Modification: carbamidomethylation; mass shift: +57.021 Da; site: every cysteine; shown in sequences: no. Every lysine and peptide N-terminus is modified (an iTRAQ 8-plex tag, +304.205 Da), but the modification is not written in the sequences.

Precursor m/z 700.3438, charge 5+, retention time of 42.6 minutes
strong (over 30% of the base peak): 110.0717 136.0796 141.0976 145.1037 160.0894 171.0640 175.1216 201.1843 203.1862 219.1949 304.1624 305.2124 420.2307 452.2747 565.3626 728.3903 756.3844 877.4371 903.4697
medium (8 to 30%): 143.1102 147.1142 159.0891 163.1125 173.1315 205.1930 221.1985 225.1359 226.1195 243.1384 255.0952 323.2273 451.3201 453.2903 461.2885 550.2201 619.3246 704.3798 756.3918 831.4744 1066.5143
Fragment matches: 110.0717 imm. H; 175.1216 y1; 304.1624 y2; 305.2124 tag ion; 550.2201 y4; 619.3246 b3; 756.3918 b4; 903.4697 b5; 1066.5143 b6
Peptide call: DQAHFYFSQMPQIFDKLQDMDER, 0.90
Elemental formula: C142[13C]14H233N39[15N]2O46S2 | Theoretical neutral mass: 3496.7005 Da | Error: -5.1 ppm | Backbone bonds with an ion: 7 of 22 | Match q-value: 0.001

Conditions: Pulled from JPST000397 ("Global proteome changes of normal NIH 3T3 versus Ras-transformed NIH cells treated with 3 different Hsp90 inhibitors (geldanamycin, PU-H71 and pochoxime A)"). Source organism: Mus musculus. The sample: material: cultured fibroblast cells; time: 24 h treatment; medium: DMEM with 10% fetal bovine serum; mixed in run: normal NIH-3T3 and Ras-transformed NIH-3T3 cells treated with vehicle (DMSO), geldanamycin, PU-H71 or pochoxime A. Cleaved with trypsin. What were the spectra measured on? TripleTOF 5600.